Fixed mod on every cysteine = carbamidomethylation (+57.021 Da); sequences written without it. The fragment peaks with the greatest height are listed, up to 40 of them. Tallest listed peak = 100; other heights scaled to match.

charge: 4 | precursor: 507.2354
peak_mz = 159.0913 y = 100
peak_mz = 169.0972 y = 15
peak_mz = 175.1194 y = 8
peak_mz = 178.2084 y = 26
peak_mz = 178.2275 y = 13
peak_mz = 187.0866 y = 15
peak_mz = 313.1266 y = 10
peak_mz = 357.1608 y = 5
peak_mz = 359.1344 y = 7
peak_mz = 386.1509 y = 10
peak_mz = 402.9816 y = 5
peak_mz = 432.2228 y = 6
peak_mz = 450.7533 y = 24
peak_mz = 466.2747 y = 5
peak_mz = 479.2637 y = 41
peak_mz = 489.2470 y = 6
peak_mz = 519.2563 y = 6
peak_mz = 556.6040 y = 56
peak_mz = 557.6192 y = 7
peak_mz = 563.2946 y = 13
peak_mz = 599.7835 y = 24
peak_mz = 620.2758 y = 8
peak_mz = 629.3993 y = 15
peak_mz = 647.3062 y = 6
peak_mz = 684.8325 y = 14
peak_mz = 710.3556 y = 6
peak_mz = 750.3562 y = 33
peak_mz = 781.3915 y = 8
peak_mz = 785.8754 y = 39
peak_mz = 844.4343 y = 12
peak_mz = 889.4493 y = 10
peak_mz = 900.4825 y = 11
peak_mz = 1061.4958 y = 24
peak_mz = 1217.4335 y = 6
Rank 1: DGWPAMGIHGDK[+114.0429]SQQER
Conf.: almost certain, 99%
Elemental formula: C84H128N28O29S
Calculated mass: 2024.9123 Da
Matched intensity: 58%
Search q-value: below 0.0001
Observed mass: 2024.912 Da
Order not fixed by the main ion series: D1-W3, G7-I8, G10-D11, S13-Q14, Q15-E16
Fragment annotation: imm(W) 159.0913; internal-PA 169.0972; y1 175.1194; internal-PAMG 357.1608; b3 359.1344; y3 432.2228; y14(3+) 556.6040; y9(2+) 599.7835; y5 647.3062; y11(2+) 684.8325; y12(2+) 750.3562; y13(2+) 785.8754; y6 889.4493; y8 1061.4958

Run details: Species sampled: Homo sapiens. The study maps ubiquitylation sites in the ubiquitin ligase mysterin by ubiquitin remnant (K-ε-GG) profiling. HEK293T cells transiently expressed FLAG-tagged wild-type mysterin or its RING finger, RZ finger, ATPase, or combined mutants, or an empty mock control, each in duplicate. Conditions of this sample: strain: HEK293T; material: cells; genotype: mysterin RING finger mutant (H4014N) overexpression; extract: K-ε-GG ubiquitin remnant peptide enrichment. Digest: trypsin. Note that the data were acquired on Orbitrap Fusion Lumos with HCD fragmentation.